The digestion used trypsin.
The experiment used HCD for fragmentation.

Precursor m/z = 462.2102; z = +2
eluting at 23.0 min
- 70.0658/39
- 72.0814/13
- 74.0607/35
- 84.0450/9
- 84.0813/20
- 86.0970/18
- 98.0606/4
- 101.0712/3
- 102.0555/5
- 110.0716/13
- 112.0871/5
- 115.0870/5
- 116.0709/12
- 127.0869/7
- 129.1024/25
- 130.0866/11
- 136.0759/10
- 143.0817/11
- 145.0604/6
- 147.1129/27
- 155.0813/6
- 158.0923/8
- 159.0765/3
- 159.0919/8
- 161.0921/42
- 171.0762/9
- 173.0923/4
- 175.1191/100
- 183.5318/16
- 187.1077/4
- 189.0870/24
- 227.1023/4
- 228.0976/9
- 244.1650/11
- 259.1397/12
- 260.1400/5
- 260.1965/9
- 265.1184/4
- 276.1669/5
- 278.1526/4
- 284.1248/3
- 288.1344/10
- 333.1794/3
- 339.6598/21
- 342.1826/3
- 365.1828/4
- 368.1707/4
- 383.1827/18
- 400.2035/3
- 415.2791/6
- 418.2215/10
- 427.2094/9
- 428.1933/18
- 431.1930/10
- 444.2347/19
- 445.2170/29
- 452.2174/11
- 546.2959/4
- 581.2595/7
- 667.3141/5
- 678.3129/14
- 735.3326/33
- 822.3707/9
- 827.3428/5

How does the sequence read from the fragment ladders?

Given a precursor m/z of 462.2102 and a charge of 2+, the neutral mass equals 922.406 Da.

From a start of water plus a proton (19.018), the y ions read from the C-terminal end:
y1 147.1129: +128.0951 = K
y2 278.1526: +131.0397 = M
y3 365.1828: +87.0302 = S
y4 452.2174: +87.0346 = S
y5 581.2595: +129.0421 = E
y6 678.3129: +97.0534 = P
y7 735.3326: +57.0197 = G
y8 822.3707: +87.0381 = S
What is left from the last y ion to MH+: 101.04 = T

The match is the peptide TSGPESSMK. Its calculated mass is 922.407 Da.

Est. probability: 99%
Peaks accounted for: 70.07 immonium P, 74.06 a1, 84.05 immonium E-H2O, 84.08 immonium K-NH3, 102.06 immonium E, 129.10 y1-H2O, 130.09 y1-NH3, 147.11 y1, 161.09 a2, 171.08 b2-H2O, 189.09 b2, 228.10 b3-H2O, 278.15 y2, 284.12 int(GPE), 339.66 y6++, 365.18 y3, 368.17 y7++, 452.22 y4, 581.26 y5, 678.31 y6, 735.33 y7, 822.37 y8